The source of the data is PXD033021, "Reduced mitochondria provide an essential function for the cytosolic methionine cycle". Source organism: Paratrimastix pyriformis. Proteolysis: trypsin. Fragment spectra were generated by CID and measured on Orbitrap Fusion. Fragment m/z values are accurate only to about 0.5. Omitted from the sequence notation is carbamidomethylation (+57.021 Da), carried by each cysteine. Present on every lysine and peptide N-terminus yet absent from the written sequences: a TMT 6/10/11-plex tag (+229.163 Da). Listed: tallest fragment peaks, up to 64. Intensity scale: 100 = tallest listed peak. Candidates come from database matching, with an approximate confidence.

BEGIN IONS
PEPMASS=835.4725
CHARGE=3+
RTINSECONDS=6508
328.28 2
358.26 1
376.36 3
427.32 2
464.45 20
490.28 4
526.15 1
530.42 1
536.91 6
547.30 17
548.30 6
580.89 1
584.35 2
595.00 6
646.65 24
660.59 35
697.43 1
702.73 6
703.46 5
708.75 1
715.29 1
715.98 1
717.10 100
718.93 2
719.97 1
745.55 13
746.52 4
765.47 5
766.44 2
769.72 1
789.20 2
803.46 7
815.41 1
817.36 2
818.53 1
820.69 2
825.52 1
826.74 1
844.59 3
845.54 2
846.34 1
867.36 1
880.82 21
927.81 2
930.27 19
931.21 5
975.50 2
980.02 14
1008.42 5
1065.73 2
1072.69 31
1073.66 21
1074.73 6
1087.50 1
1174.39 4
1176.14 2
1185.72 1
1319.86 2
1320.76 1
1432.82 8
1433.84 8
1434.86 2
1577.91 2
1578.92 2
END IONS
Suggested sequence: QKPDTCMIPMVVVGNK (firm)
Mods: only the fixed ones | Formula: C101[13C]12H193N24[15N]3O29S3 | Calculated mass: 2503.3933 Da | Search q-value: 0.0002 | Protein's organism: Paratrimastix pyriformis | Order taken from the database: Q1-D4, T5-C6
Identified fragments: 717.10 b8++, 660.59 b7++, 1072.69 y8, 646.65 y4, 1073.66 y8 isotope, 880.82 b11++, 464.45 b4++, 930.27 b12++, 547.30 y3, 980.02 b13++, 745.55 y5, 1433.84 b8 isotope, 1432.82 b8, 595.00 b6++, 536.91 y8++, 548.30 y3 isotope, 765.47 b9++, 1008.42 b14++, 490.28 y2, 746.52 y5 isotope, 844.59 y6, 376.36 y1, 1578.92 y12 isotope, 1577.91 y12, 845.54 y6 isotope, 1185.72 y9